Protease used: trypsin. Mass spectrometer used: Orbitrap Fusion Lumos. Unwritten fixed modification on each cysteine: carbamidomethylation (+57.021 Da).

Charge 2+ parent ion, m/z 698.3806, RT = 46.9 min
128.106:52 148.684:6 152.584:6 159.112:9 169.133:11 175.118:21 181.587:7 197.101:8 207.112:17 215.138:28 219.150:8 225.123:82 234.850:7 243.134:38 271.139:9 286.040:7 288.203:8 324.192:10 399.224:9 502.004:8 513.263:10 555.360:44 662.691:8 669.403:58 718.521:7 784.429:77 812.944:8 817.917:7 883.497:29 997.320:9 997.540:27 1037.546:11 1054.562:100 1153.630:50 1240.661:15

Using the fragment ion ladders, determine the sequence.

Converting the precursor at m/z 698.3806 (2+) to neutral mass gives 1394.747 Da.

y fragments, read from the C-terminus, starting with one water and one proton (19.018):
y1 175.118: +156.100 = R
y2 288.203: +113.085 = L/I
y 555.360: +267.157 = an unassigned stretch
y 669.403: +114.043 = N
y 784.429: +115.026 = D
y 883.497: +99.068 = V
y 997.540: +114.043 = N
y 1054.562: +57.022 = G
y 1153.630: +99.068 = V
y 1240.661: +87.031 = S
From the last y ion up to MH+: 155.09 = L/I with the terminal +42.01

Series: b; read from: N-terminus; start: a proton (1.007):
b2 243.134: +242.127 = a mass that would fit E + L/I, or K + N
b 399.224: +156.090 = a mass that would fit R, or G + V
b 513.263: +114.039 = N

From these steps alone: (+42.01)-LSVGNVDN{267.157}LR. L stands for leucine or isoleucine, which have the same mass.

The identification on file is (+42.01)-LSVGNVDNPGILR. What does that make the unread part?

- PGI: calculated 267.158, observed 267.157
Peptide mass: 1394.752 Da (calculated).

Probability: 85%
Labelled peaks: 128.106 a1, 175.118 y1, 215.138 a2, 225.123 b2-H2O, 243.134 b2, 271.139 internal-VGN, 288.203 y2, 324.192 b3-H2O, 399.224 b4, 513.263 b5, 555.360 y5, 669.403 y6, 784.429 y7, 883.497 y8, 997.540 y9, 1054.562 y10, 1153.630 y11, 1240.661 y12